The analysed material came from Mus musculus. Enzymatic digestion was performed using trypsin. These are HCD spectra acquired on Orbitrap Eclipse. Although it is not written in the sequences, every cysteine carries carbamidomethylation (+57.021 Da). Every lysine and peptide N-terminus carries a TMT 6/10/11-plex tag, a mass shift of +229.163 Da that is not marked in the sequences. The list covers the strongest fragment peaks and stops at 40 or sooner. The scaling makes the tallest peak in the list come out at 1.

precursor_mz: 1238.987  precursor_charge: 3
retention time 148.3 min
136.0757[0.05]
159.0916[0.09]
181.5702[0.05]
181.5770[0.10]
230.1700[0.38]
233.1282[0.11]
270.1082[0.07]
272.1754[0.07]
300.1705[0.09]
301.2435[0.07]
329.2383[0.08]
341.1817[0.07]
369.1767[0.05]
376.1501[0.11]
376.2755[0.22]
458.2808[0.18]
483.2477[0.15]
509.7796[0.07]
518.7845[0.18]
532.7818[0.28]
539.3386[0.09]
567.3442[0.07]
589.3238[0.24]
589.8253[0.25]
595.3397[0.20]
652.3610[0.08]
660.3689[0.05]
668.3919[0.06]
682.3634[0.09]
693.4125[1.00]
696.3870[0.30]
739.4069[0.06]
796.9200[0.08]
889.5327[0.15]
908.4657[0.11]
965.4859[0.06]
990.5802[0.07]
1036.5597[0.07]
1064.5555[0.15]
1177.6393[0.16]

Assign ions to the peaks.
y1 +K at 376.2755 | y2 +Y at 539.3386 | y4 +PG at 693.4125 | y6 +PV at 889.5327 | y7 +T at 990.5802 | b1 +V at 329.2383 | b2 +E at 458.2808 | b3 +H at 595.3397 | b4 +T at 696.3870 | b6 +PD at 908.4657 | b7 +G at 965.4859 | b7++ at 483.2477 | b8 +V at 1064.5555 | b8++ at 532.7818 | b9 +L at 1177.6393 | b9++ at 589.3238 | b10++ +W at 682.3634 | a1 at 301.2435 | a3 at 567.3442 | a4 at 668.3919 | a8 at 1036.5597 | internal-PDG at 270.1082 | internal-LW-CO at 272.1754 | internal-LW at 300.1705 | internal-PDGV at 369.1767 | internal-PYD at 376.1501 | imm(Y) at 136.0757 | imm(W) at 159.0916 | whole tag at 230.1700 | b9++ isotope at 589.8253

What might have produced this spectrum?
VEHTPDGVLWLDTQVVLAM[Oxidation]PYDTPVPGYK (prob. 0.99)

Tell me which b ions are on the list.
b1, b2, b3, b4, b6, b7, b8, b9 and b10.